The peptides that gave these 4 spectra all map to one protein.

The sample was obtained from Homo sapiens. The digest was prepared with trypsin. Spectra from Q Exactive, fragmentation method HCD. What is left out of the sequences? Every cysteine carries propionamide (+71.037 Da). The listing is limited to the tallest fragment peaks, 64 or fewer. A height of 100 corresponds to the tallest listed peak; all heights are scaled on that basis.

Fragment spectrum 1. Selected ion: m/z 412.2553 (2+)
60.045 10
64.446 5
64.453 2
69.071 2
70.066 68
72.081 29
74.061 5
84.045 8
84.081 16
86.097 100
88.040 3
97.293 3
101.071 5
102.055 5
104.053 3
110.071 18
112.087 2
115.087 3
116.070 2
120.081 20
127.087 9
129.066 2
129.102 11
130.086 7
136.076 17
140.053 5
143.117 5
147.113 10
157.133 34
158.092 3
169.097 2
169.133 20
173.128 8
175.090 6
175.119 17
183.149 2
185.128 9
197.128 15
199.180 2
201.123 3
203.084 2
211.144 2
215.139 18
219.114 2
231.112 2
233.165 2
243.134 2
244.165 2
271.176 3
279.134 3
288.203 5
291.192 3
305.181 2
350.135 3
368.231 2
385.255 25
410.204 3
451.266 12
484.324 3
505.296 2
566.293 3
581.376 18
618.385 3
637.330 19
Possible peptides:
#1 ELPVPIR | secure, 98%
Fragment matches:
70.066	imm(P)
72.081	imm(V)
84.045	imm(E-H2O)
86.097	imm(L/I)
102.055	a1
112.087	imm(R-NH3)
158.092	y1-NH3
169.133	internal PV-CO
175.119	y1
183.149	internal LP-CO
197.128	internal PV
211.144	internal LP
215.139	a2
243.134	b2
271.176	y2-NH3
288.203	y2
291.192	y5++
368.231	y3-NH3
385.255	y3
484.324	y4
581.376	y5

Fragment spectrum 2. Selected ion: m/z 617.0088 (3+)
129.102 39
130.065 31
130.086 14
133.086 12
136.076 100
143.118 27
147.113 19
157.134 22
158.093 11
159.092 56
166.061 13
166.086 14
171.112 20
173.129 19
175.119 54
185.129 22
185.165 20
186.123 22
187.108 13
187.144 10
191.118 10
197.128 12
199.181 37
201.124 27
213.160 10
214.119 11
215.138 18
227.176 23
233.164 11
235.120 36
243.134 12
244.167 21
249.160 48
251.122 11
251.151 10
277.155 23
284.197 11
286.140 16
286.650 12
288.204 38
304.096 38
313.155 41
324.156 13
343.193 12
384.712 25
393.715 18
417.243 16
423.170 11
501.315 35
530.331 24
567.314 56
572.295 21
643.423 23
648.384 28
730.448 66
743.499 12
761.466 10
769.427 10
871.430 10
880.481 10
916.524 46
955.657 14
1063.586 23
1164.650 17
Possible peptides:
#1 PHLSHLTFWSLLELR | secure, 99%
Fragment matches:
158.093	y1-NH3
159.092	imm(W)
175.119	y1
235.120	b2
286.650	b5++
288.204	y2
343.193	b6++
384.712	b7-H2O++
393.715	b7++
417.243	y3
530.331	y4
572.295	b5
643.423	y5
730.448	y6
916.524	y7
1063.586	y8
1164.650	y9

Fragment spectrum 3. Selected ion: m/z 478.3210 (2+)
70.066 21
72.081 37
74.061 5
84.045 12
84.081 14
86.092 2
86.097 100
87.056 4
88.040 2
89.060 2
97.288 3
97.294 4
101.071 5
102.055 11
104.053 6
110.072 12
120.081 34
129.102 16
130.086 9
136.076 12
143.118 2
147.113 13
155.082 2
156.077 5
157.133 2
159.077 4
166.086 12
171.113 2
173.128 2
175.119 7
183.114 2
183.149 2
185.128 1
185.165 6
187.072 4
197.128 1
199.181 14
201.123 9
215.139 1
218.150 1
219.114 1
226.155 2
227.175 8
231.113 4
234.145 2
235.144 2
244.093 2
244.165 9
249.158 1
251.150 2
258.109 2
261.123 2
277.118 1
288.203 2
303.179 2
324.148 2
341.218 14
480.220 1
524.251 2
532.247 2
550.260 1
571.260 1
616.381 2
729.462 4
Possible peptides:
#1 LLLFKPPK | probable, 95%
Fragment matches:
70.066	imm(P)
84.081	imm(K-NH3)
86.097	imm(L/I)
120.081	imm(F)
129.102	y1-H2O
130.086	y1-NH3
147.113	y1
199.181	a2
226.155	y2-H2O
227.175	b2
244.165	y2
341.218	y3
616.381	y5
729.462	y6

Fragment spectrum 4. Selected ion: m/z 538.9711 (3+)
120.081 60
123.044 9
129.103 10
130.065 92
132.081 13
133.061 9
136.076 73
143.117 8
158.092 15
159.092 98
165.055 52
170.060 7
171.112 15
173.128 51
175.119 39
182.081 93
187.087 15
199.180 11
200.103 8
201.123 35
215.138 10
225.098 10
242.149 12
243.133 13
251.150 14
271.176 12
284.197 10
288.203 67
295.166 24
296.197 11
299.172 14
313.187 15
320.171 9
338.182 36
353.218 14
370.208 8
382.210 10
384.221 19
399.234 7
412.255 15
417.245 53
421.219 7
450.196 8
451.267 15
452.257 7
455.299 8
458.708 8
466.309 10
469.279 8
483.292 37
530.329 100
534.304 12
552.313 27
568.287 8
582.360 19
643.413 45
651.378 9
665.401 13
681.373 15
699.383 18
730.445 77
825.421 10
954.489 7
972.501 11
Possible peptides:
#1 LSHLTFWSLLELR | secure, 99%
Fragment matches:
120.081	imm(F)
158.092	y1-NH3
159.092	imm(W)
173.128	a2
175.119	y1
201.123	b2
215.138	internal LT
225.098	internal SH
243.133	internal LE
251.150	internal HL
271.176	y2-NH3
288.203	y2
320.171	b3-H2O
338.182	b3
399.234	y3-H2O
417.245	y3
451.267	b4
530.329	y4
534.304	b5-H2O
552.313	b5
643.413	y5
681.373	b6-H2O
699.383	b6
730.445	y6
954.489	b8-H2O
972.501	b8

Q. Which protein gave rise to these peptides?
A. Band 3 anion transport protein (SLC4A1, P02730).

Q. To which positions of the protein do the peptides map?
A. PHLSHLTFWSLLELR (97-111), LSHLTFWSLLELR (99-111), ELPVPIR (257-263), LLLFKPPK (810-817).

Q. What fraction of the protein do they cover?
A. The sequence coverage is 30 of 911 residues, equal to 3%.